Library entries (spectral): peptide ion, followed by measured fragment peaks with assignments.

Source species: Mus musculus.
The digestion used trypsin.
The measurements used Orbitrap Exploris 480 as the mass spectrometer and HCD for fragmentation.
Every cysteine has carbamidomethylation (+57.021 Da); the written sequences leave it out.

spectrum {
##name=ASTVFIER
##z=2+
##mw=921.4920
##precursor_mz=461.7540
m/e	Abund	assignment
564.315	999	y4
710.382	407
663.383	376	y5
764.430	265	y6
185.165	241
417.246	203	y3
242.114	200	b3-H2O
173.129	189	TV-CO internal
120.081	185	imm. F
175.119	151	y1
183.113	125	TV-H2O internal
131.082	111	a2
159.077	100	b2
224.103	99
129.102	97
155.118	93
201.123	85	TV internal
809.454	81
136.076	81
213.160	75
851.465	72	y7
147.113	70
304.161	64	y2
408.227	63
373.715	60	y6-H2O++
110.071	56
113.071	52
276.167	45
199.180	41
697.295	40
341.181	40	b4-H2O
582.286	40
575.281	38
693.351	36
282.661	35	y4++
130.086	33
234.146	32
295.177	32
261.158	31	FI internal
680.445	31
249.124	31
488.250	31	b5-H2O
676.351	30
698.398	29
405.229	28
252.135	27
597.309	27
228.134	27
260.125	26	b3
453.249	26
215.139	25
444.247	25
247.145	24	VF internal
171.076	24
623.350	24
407.129	24
287.136	24	y2-NH3
392.123	23
777.403	23
147.044	23
383.216	21
547.289	20	y4-NH3
524.283	20
398.122	20
}
Confidence: very high, 99%

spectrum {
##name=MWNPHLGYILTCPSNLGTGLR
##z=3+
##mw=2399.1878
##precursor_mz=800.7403
m/e	Abund	assignment
914.505	999	y9
1074.536	244	y10
1112.534	229	b9
457.756	204	y9++
503.295	177	y5
1175.587	176	y11
133.043	155	imm. C(cam)
999.448	143	b8
159.091	126	imm. W
817.452	116	y8
537.772	112	y10++
318.128	106	b2
1225.627	98	b10
290.132	96	a2
730.424	87	y7
542.775	77
1308.655	73	b11-H2O
616.377	72	y6
779.364	65	b6
1326.677	64	b11
119.081	64
897.488	56	y9-NH3
262.086	53	TC internal
1177.603	48
896.501	46	y9-H2O
795.425	42
432.169	40	b3
877.493	39
1288.668	38	y12
556.770	38	b9++
1486.687	37	b12
681.370	36	PHLGYI internal
663.837	35	b11++
655.332	32	b11-H2O++ isotope
175.119	31	y1
486.232	30
299.134	30	PSN internal
985.023	30	y18++
500.230	30	b8++
528.764	30	y10-H2O++
908.497	29
599.319	28
780.389	28
449.248	27	y9-NH3++
991.537	27
446.272	26	y4
187.087	26
1084.545	26	a9
794.449	25
136.076	25	imm. Y
613.314	25	b10++
836.393	24	b7
926.456	23
976.011	23	y18-H2O++
1468.683	22	b12-H2O
654.831	21	b11-H2O++
215.139	21	LT internal
937.000	20
234.090	20	TC-CO internal
666.284	20	b5
357.159	20
157.097	20
130.064	20
1039.548	19
}
Confidence: very high, 99%

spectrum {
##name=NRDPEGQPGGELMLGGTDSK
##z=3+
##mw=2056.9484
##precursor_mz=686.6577
m/e	Abund	assignment
797.355	999	b7
631.307	525	y13++
564.264	420	y6
453.290	387
808.387	366	y8
677.349	361	y7
1261.616	284	y13
341.147	282	PGGE internal
668.425	242
452.290	194
612.282	184	b5
669.302	179	b6
921.483	158	y9
425.298	154
354.225	153
129.103	137	y1-H2O
1164.547	137	y12
333.216	136
769.368	134	a7
234.146	114	y2
1137.505	108	b11
1107.543	105	y11
353.218	99
507.245	96	y5
1250.573	91	b12
386.182	83	b3
454.227	82
922.464	82
424.294	80
569.755	79	b11++ isotope
175.120	75
186.089	74	GQ internal
147.113	71	y1
622.319	69	y13-H2O++
212.104	69	PGG internal
951.466	67
561.777	66
282.181	64
382.254	63
569.258	61	b11++
110.072	60
587.276	60
335.154	60	b6++
615.403	59
339.194	57
130.086	53	y1-NH3
579.242	53
1122.546	53
313.156	52
381.249	52
188.345	51
117.444	47
}
Confidence: very high, 99%